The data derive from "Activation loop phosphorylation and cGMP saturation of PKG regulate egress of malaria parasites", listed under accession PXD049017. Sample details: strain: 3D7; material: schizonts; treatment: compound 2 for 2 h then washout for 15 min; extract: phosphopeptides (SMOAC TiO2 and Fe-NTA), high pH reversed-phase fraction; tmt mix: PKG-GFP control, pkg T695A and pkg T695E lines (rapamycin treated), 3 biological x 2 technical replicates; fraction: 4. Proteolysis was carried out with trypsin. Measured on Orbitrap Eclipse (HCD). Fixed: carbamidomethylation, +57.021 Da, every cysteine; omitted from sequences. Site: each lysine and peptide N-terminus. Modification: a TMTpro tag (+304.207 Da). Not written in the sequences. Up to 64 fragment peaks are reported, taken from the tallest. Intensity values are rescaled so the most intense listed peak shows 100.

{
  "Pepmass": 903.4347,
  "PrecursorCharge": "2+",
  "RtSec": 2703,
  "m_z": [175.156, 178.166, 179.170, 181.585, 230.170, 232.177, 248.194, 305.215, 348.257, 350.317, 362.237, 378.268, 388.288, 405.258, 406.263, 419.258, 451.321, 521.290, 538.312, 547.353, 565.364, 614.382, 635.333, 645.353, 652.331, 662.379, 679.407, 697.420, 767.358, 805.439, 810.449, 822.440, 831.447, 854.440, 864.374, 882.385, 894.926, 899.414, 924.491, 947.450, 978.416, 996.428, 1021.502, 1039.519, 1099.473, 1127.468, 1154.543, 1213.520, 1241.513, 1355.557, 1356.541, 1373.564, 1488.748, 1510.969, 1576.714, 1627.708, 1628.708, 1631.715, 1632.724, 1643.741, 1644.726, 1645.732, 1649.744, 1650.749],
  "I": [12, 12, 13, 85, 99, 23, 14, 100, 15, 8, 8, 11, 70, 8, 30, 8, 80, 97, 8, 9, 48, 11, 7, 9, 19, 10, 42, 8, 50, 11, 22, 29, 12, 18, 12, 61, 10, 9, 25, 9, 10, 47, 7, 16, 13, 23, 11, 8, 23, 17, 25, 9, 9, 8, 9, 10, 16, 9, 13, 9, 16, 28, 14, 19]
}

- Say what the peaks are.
  451.321  y1
565.364  y2
679.407  y3
810.449  y4
924.491  y5
1039.519  y6
1154.543  y7
406.263  b1
521.290  b2
652.331  b3
767.358  b4
882.385  b5
996.428  b6
1127.468  b7
1241.513  b8
1355.557  b9
547.353  y2-H2O
662.379  y3-NH3
1021.502  y6-H2O
864.374  b5-H2O
978.416  b6-H2O
378.268  a1
1099.473  a7
1213.520  a8
894.926  prec-NH3^2
305.215  intact tag

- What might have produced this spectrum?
  TDMDDNMNNK
Match confidence: 99%

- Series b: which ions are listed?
  b1, b2, b3, b4, b5, b6, b7, b8 and b9.

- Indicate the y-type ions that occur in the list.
  y1, y2, y3, y4, y5, y6 and y7.